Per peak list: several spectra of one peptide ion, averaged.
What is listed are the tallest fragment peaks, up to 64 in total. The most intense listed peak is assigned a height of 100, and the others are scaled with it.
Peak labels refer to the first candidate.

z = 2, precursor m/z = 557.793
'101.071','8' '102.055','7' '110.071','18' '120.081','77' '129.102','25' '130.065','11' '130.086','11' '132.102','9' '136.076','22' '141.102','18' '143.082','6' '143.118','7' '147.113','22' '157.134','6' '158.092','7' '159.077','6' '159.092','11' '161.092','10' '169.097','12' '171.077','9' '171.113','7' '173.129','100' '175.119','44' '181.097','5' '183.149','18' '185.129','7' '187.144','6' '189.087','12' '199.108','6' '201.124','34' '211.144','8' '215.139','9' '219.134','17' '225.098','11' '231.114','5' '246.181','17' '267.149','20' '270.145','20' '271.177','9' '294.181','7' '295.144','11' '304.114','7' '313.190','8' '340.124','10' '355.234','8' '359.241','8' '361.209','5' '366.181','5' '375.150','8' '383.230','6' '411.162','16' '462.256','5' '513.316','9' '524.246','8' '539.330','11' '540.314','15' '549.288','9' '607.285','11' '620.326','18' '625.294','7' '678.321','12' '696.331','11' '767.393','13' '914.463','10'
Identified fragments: imm(F) 120.081 | y1-H2O 129.102 | y1-NH3 130.086 | y1 147.113 | a2 173.129 | b2 201.124 | y2 246.181 | internal STD 304.114 | y3 361.209 | internal FFA 366.181 | internal ASTD 375.150 | y4 462.256 | y5 549.288 | y6 620.326 | y7 767.393 | y8 914.463
Peptide candidates:
#1 SIFFASTDVK - 0.99
PTMs: none
Calculated monoisotopic mass: 1113.5706 Da
Intensity explained: 41%
Backbone bonds with an ion: 8 of 9
Taxon: Escherichia coli

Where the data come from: Sample species: Escherichia coli. The method of fragmentation was HCD.